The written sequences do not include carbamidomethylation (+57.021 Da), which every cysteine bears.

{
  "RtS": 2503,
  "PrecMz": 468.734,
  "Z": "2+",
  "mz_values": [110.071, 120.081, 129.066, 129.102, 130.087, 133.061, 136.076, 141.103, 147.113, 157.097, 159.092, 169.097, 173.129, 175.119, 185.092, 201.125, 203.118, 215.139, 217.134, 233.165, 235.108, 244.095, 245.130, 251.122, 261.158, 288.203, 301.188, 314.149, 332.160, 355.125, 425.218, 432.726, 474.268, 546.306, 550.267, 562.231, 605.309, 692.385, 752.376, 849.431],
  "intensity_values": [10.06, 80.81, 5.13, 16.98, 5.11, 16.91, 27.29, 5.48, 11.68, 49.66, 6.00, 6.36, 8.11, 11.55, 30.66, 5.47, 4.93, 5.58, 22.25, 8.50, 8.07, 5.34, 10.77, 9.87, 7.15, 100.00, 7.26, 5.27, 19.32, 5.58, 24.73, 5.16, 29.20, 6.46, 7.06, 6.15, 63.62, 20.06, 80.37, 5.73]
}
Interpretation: SPFMADIR 0.99
PTMs: none; Monoisotopic mass: 935.4535 Da; Share of listed intensity explained: 71%; Backbone bonds with an ion: 6 of 7; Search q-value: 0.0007; From protein: Filamin-A (Flna, Q8BTM8); Protein's organism: Mus musculus; Cleavage: one end was not made by the enzyme
Fragment matches: {"y2": 288.203, "immonium F": 120.081, "y6": 752.376, "y5": 605.309, "a2": 157.097, "b2": 185.092, "y4": 474.268, "y7^2": 425.218, "internal-PF-28": 217.134, "b3": 332.160, "y1": 175.119, "internal-PF": 245.130, "internal-PFMAD": 562.231, "y7": 849.431, "b3-18": 314.149}

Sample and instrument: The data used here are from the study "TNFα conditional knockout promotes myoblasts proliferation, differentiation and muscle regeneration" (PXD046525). This one is from Mus musculus. Sample conditions: material: primary myoblasts; genotype: floxed control (Tnf flox); time: 2 days differentiation; extract: cytoplasmic protein fraction. Enzyme used for proteolysis: trypsin. The mass spectrometer used was Orbitrap Exploris 480, with HCD as the fragmentation method.